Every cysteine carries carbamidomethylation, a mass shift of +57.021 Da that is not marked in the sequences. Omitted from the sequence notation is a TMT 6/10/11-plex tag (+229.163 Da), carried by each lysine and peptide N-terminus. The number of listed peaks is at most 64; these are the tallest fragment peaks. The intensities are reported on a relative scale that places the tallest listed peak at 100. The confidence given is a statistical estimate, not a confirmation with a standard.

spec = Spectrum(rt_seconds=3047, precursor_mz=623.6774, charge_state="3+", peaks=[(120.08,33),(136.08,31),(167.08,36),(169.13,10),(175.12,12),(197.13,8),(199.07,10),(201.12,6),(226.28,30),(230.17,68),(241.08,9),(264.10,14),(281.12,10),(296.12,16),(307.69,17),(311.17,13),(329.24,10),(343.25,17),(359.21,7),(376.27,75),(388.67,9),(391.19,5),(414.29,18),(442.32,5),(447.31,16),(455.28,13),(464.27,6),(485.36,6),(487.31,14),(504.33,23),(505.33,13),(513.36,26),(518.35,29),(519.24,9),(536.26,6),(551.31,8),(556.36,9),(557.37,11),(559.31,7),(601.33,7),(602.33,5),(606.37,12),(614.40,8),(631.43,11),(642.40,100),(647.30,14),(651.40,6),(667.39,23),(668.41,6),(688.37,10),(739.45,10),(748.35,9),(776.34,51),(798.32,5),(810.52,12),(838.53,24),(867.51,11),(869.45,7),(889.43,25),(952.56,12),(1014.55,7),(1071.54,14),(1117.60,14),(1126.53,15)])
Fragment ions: 376.27: y1 +K | 504.33: y2 +Q | 667.39: y3 +Y | 867.51: y5 +SL | 359.21: b1 +E | 519.24: b2 +C | 647.30: b3 +Q | 776.34: b4 +E | 889.43: b5 +L | 487.31: y2-NH3 | 1071.54: b7-H2O | 748.35: a4 | 136.08: imm Y | 230.17: whole tag
Sequences that fit:
1. ECQELLSLYQK (near certain)
Mods: only the fixed ones | Mass error: -0.8 ppm | Intensity explained: 35% | Bond coverage: 9 of 10 | Source protein: Protein hinderin (KIAA1328, Q86T90) | Protein positions: 157-167 | Organism: Homo sapiens | Observed mass: 1868.010 Da | Order not shown by the fragments: S7-L8

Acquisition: Organism: Homo sapiens. The proteins underwent trypsin digestion. Instrument: Orbitrap Fusion (fragmentation by HCD).